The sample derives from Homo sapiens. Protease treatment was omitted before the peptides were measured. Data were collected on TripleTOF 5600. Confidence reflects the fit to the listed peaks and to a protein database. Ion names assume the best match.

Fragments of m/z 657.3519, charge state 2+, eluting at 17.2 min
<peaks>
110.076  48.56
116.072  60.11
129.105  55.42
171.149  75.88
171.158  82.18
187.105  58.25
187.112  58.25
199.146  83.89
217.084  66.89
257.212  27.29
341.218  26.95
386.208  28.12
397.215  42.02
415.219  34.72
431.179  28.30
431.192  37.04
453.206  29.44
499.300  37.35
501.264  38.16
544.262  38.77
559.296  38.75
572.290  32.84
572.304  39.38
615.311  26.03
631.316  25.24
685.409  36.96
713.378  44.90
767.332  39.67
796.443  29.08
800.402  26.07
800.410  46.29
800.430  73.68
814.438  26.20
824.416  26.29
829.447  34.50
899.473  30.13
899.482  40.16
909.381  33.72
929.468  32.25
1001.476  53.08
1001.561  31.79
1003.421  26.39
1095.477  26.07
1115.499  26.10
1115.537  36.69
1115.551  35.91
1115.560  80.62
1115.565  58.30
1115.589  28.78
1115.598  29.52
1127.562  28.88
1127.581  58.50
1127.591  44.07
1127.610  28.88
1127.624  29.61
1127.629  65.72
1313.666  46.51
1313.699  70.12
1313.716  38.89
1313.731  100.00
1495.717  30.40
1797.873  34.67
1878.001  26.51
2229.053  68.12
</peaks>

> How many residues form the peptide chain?
The peptide is 13 residues long.

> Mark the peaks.
187.11 [y2 +PA] | 501.26 [y5 +KAD] | 572.30 [y6 +A] | 800.41 [y8 +DI] | 899.48 [y9 +V] | 1115.56 [y11 +SE] | 199.15 [b2 +VV] | 415.22 [b4 +SE] | 1127.59 [b11] | 397.22 [b4-H2O] | 171.15 [a2] | 1313.70 [prec] | 386.21 [internal AKAD] | 431.18 [internal SEVD]

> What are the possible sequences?
VVSEVDIAKADPA
Assignment confidence: 99%

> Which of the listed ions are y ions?
y2, y5, y6, y8, y9 and y11.

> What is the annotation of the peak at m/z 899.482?
The peak at m/z 899.482 comes from y9, that is, the last 9 residues (VDIAKADPA), charge 1+.